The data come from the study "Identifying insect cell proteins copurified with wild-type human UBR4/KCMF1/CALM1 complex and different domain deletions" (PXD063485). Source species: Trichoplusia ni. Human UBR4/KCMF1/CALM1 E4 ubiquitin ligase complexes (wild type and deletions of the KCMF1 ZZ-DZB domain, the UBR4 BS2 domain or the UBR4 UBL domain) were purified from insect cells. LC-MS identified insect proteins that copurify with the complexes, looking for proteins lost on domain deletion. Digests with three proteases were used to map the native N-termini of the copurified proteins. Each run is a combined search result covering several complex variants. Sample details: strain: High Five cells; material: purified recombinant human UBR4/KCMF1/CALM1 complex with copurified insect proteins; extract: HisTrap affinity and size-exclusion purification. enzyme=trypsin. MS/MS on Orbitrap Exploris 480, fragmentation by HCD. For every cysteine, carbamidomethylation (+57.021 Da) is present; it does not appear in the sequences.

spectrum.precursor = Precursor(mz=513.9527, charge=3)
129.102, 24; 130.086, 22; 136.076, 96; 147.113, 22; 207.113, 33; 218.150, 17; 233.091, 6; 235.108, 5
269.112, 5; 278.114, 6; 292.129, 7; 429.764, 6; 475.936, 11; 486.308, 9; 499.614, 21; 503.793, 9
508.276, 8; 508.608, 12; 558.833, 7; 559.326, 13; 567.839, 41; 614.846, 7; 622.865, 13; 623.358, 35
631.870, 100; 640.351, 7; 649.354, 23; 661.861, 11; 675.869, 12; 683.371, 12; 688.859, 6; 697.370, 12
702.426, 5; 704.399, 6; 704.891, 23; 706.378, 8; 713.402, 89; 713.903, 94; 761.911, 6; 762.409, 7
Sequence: [+43.0058]-AYQYLRGARSIAK [moderate, 80%]
Observed mass: 1538.836 Da
Peak assignments:
y1-H2O	129.102
y1-NH3	130.086
imm(Y)	136.076
y1	147.113
y2	218.150
b2	278.114
int YQ	292.129
y8++	429.764
y12+++	475.936
y9++	486.308
p-NH3+++	508.276
p-NH3+++ isotope	508.608
y10-H2O++	558.833
y10-NH3++	559.326
y10++	567.839
y11-H2O++	622.865
y11-NH3++	623.358
y11++	631.870
b12-NH3++	688.859
b12++	697.370
y7	702.426
y12-H2O++	704.399
y12-NH3++	704.891
y12++	713.402
y12++ isotope	713.903